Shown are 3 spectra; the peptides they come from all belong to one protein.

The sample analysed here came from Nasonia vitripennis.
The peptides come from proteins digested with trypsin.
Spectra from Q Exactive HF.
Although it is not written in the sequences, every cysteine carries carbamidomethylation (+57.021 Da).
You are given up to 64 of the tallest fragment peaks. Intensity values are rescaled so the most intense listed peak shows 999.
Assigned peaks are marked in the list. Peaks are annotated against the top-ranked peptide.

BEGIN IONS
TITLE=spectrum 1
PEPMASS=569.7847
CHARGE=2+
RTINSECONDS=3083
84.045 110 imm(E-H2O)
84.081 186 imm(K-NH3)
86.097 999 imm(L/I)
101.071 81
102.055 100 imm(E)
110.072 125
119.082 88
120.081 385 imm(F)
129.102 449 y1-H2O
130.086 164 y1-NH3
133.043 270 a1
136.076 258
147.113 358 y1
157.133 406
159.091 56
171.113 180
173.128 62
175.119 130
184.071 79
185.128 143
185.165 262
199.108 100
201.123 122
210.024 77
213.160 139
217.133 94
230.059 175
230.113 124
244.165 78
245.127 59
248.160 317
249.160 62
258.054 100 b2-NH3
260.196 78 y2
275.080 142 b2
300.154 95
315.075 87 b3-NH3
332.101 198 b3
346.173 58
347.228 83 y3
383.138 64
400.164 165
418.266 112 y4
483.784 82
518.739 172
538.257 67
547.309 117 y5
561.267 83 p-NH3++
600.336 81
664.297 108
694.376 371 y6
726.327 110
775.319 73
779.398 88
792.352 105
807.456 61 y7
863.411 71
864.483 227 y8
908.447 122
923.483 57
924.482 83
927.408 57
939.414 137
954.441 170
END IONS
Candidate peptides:
1) CNGLFEASIK 0.99
Looks chimeric with: TPFQWDDTK [z=2] - b2 199.108, y2 248.160, b3 346.173, y5 664.297, y6 792.352, y7 939.414

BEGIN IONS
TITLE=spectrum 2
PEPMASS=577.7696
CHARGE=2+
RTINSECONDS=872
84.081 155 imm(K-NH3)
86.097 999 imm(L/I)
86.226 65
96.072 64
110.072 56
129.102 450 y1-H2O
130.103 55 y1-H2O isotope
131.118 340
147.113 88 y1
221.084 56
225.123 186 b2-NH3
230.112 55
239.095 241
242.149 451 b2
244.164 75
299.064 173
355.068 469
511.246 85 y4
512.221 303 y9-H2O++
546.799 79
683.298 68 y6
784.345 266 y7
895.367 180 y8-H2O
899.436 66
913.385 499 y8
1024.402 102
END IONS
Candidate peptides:
1) IQETGDNYSK 0.99

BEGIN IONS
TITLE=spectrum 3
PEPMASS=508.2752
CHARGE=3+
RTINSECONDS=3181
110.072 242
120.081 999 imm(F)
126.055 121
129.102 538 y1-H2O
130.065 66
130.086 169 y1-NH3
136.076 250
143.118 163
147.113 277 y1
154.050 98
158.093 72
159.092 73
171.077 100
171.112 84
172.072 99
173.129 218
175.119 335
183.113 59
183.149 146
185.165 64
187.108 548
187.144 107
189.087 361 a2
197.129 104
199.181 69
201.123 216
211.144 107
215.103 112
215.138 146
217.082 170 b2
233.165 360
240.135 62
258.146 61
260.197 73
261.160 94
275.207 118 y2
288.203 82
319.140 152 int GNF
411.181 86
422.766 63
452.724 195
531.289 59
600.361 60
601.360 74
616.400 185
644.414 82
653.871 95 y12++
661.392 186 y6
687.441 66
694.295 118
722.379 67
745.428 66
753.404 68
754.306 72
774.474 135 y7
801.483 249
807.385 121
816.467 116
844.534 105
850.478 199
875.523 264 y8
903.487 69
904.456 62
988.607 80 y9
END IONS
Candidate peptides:
1) SEGNFLTLSEAVKK 0.99

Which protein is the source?
leucine--tRNA ligase (A0A7M7Q8K4).

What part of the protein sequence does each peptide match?
SEGNFLTLSEAVKK (725-738), IQETGDNYSK (811-820), CNGLFEASIK (1086-1095).

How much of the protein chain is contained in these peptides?
Covered residues: 34/1184 (3%).